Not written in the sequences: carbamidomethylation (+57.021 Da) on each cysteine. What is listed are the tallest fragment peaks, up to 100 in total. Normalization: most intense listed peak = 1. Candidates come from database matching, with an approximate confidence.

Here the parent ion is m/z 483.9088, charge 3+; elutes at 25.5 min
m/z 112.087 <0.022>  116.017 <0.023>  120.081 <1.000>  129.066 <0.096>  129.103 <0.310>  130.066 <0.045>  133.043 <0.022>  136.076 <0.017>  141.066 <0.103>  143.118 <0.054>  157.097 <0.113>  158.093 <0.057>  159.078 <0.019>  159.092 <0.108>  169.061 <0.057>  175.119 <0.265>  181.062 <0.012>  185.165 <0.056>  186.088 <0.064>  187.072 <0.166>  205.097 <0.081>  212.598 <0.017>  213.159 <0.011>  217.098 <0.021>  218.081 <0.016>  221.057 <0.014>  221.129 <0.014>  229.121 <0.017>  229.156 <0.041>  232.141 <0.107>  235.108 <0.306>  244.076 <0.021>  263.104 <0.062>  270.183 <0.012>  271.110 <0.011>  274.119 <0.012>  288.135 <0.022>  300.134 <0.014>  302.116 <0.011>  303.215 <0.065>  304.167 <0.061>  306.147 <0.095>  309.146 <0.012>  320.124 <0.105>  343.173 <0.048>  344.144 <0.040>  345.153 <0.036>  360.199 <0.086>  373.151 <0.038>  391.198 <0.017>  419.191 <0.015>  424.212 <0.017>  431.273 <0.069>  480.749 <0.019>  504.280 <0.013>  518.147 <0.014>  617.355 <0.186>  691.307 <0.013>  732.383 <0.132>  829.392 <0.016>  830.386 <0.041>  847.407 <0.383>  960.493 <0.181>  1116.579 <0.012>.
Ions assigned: imm(R-NH3) at 112.087 | imm(F) at 120.081 | int. GV-CO at 129.103 | int. GV at 157.097 | y1-NH3 at 158.093 | a2 at 159.078 | imm(W) at 159.092 | b2-H2O at 169.061 | y1 at 175.119 | int. VL-CO at 185.165 | b2 at 187.072 | int. FG at 205.097 | int. VL at 213.159 | int. LN[+0.9840] at 229.121 | int. N[+0.9840]F-CO at 235.108 | int. N[+0.9840]F at 263.104 | int. GVL at 270.183 | int. DW-CO at 274.119 | int. DW at 302.116 | y2 at 303.215 | int. FGV at 304.167 | a3 at 306.147 | int. N[+0.9840]FG at 320.124 | int. LN[+0.9840]D at 344.144 | b4-H2O at 373.151 | int. N[+0.9840]FGV at 419.191 | y6++ at 424.212 | y3 at 431.273 | y7++ at 480.749 | y4 at 617.355 | y5 at 732.383 | y6-H2O at 829.392 | y6-NH3 at 830.386 | y6 at 847.407 | y7 at 960.493 | y9 at 1116.579
ID: AN[+0.9840]FGVLN[+0.9840]DWQKR (highly likely)
PTMs: deamidation on N2 and deamidation on N7
Chemical formula: C65H96N18O20
Share of listed intensity explained: 81%
Bonds covered: 9 of 11
Source protein: Scleritin (I1VRM5)
Protein positions: 78-89
Order not fixed by the main ion series: A1-N2, G4-V5

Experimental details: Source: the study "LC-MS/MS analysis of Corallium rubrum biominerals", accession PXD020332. The sample under study is from Corallium rubrum. Sample details: material: sclerites; extract: insoluble organic matrix (acetic acid insoluble); setting: aquarium-cultured colonies, 18 °C seawater. Protease: trypsin. The measurements were made on Q Exactive HF.